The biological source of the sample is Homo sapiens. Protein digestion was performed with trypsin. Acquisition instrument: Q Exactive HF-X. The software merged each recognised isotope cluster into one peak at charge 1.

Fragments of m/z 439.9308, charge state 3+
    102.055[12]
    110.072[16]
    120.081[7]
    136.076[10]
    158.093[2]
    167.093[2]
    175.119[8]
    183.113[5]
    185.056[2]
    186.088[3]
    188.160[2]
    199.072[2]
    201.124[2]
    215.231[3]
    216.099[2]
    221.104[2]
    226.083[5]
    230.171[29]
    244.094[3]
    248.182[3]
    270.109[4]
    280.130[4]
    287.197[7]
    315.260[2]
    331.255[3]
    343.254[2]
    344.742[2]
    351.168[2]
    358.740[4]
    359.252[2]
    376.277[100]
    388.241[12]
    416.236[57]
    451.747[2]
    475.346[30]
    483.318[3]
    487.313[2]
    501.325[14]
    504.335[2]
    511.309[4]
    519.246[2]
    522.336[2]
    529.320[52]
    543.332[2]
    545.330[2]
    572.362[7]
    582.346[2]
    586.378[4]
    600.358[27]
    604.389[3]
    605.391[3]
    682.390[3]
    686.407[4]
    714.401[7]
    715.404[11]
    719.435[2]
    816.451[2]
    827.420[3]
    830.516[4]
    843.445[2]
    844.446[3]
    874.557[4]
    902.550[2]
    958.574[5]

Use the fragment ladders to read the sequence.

The precursor ion at m/z 439.9308 carries charge 3+, so its neutral mass is 1316.771 Da.

y-ion series, C-terminus onward, starting at 19.018 (water plus a proton):
y1 376.277: +357.259 = K(+229.16)
y2 475.346: +99.069 = V
y3 604.389: +129.043 = E
y(n) 902.550: +298.161 = a gap, left open
Gap from the last y ion to MH+: 415.23 = a gap, perhaps W, or A + D, or E + G, after taking off the terminal +229.16

The b ladder begins at 1.007 (a proton) and is read from the N-terminus:
b(n) 416.236: +415.229 = a gap, perhaps W, or A + D, or E + G, after taking off the terminal +229.16
b(n) 529.320: +113.084 = L/I
b(n) 600.358: +71.038 = A
b(n) 714.401: +114.043 = N
b(n) 843.445: +129.044 = E
How far from the last b ion to MH+ minus water? 456.32 = a gap, perhaps K(+229.16) + V

From these steps alone: [415.229]LANEVK(tmt). Read L as L or I.

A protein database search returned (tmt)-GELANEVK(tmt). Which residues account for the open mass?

415.229 Da is (tmt)-GE, whose residues add up to 415.227.
Its calculated mass is 1316.771 Da, and the precursor gives 1316.771.

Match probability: 99%
Interpreted peaks:
- 102.055: immonium E
- 158.093: internal AN-CO
- 186.088: internal AN
- 216.099: internal NE-CO
- 226.083: internal NE-H2O
- 230.171: whole tag
- 244.094: internal NE
- 359.252: y1-NH3+
- 376.277: y1+
- 388.241: a2+
- 416.236: b2+
- 475.346: y2+
- 501.325: a3+
- 511.309: b3-H2O+
- 529.320: b3+
- 572.362: a4+
- 582.346: b4-H2O+
- 586.378: y3-H2O+
- 600.358: b4+
- 604.389: y3+
- 686.407: a5+
- 714.401: b5+
- 843.445: b6+
- 902.550: y6+